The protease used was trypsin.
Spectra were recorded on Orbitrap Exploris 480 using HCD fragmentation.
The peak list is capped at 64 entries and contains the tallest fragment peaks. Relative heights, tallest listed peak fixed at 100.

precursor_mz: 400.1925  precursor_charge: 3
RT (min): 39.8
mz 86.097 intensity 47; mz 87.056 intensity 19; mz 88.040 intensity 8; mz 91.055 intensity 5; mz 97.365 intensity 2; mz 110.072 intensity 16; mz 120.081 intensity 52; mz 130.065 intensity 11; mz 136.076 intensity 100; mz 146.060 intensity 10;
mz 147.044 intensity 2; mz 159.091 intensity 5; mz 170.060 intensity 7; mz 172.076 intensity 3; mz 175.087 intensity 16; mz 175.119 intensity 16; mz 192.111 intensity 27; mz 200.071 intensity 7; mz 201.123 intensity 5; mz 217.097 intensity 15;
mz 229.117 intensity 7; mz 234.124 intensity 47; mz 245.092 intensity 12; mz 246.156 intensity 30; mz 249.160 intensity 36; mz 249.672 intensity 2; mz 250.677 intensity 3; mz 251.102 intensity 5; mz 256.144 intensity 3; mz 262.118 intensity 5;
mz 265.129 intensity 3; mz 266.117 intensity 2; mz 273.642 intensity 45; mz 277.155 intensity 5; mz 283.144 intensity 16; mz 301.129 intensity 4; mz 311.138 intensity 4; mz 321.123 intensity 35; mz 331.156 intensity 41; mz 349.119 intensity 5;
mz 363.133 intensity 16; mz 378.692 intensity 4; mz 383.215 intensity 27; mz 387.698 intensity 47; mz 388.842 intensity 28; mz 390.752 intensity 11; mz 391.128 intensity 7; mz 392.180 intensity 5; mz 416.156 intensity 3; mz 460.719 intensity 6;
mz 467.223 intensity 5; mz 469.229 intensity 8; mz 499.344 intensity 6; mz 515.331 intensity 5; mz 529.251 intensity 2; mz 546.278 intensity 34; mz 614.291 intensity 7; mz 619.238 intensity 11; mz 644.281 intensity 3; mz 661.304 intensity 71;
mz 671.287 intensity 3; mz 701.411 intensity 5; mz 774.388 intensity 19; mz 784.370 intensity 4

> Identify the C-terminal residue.
That is arginine (R).

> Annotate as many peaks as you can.
175.12: y1 +R, 246.16: y2 +A, 383.22: y3 +H, 192.11: y3++, 546.28: y4 +Y, 273.64: y4++, 661.30: y5 +D, 331.16: y5++, 774.39: y6 +I, 387.70: y6++, 469.23: y7++ +Y, 262.12: b2 +NF, 529.25: y4-NH3, 265.13: y4-NH3++, 644.28: y5-NH3, 378.69: y6-H2O++, 460.72: y7-NH3++, 245.09: b2-NH3, 87.06: a1, 234.12: a2, 201.12: int(ID-CO), 229.12: int(ID), 249.16: int(YI-CO), 277.16: int(YI), 283.14: int(FY-CO), 301.13: int(YH), 311.14: int(FY), 392.18: int(YID), 416.16: int(DYH), 86.10: immonium L/I, 88.04: immonium D, 110.07: immonium H, 120.08: immonium F, 136.08: immonium Y

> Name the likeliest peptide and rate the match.
NFYIDYHAR - 99%

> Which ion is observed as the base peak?
m/z: 136.076 | Ion: immonium Y | Description: the immonium ion of tyrosine

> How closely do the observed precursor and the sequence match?
The m/z should be 400.1928 in theory, so the error is -0.9 ppm.

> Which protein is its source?
Lipoprotein (Pden_0431, A1AZ51), residues 98 to 106.

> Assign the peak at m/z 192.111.
m/z 192.111 is identified as y3++, representing the last 3 residues (HAR), charge 2+.